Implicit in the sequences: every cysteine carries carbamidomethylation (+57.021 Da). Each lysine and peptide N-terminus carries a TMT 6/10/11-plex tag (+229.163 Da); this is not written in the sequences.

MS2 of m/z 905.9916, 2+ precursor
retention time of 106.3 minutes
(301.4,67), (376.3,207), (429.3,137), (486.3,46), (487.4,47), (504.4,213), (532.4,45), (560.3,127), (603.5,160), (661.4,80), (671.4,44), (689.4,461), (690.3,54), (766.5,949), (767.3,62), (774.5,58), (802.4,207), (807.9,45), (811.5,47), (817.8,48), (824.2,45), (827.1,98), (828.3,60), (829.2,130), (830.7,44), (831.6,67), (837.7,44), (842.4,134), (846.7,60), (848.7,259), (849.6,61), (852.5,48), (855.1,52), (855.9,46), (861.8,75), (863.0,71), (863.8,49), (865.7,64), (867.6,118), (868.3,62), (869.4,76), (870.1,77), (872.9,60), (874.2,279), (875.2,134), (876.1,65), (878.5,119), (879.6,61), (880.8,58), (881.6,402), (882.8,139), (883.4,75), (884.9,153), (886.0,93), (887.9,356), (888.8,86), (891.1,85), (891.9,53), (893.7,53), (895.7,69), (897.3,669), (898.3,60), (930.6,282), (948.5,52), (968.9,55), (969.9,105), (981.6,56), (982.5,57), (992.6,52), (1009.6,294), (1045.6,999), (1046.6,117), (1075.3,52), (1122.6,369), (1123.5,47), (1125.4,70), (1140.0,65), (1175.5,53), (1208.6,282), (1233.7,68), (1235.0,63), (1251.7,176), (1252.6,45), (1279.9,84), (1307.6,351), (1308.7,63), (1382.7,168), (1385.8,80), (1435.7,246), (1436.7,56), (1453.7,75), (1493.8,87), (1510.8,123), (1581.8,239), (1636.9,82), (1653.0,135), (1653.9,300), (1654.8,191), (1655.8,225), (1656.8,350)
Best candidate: AQMELQDYVQK
ID confidence: firm, 99%
Calculated mass: 1809.9701 Da | Matched intensity: 56% | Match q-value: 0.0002 | Protein match: Nuclear receptor subfamily 2 group C member 2 (NR2C2, P49116) | Species: Homo sapiens | Observed mass: 1809.969 Da
Annotated peaks:
301.4 b1
376.3 y1
429.3 b2
486.3 y2-H2O
487.4 y2-NH3
504.4 y2
532.4 a3
560.3 b3
603.5 y3
661.4 a4
671.4 b4-H2O
689.4 b4
690.3 b4 13C
766.5 y4
774.5 a5
802.4 b5
881.6 y5
882.8 y5 13C
897.3 p-H2O(2+)
930.6 b6
992.6 y6-NH3
1009.6 y6
1045.6 b7
1046.6 b7 13C
1122.6 y7
1123.5 y7 13C
1208.6 b8
1233.7 y8-H2O
1251.7 y8
1252.6 y8 13C
1307.6 b9
1308.7 b9 13C
1382.7 y9
1435.7 b10
1436.7 b10 13C
1493.8 y10-NH3
1510.8 y10

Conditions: The sample analysed here came from Homo sapiens. The proteins underwent trypsin digestion. Measured on Orbitrap Fusion Lumos (CID). The fragment scans are low resolution (about ±0.5 m/z).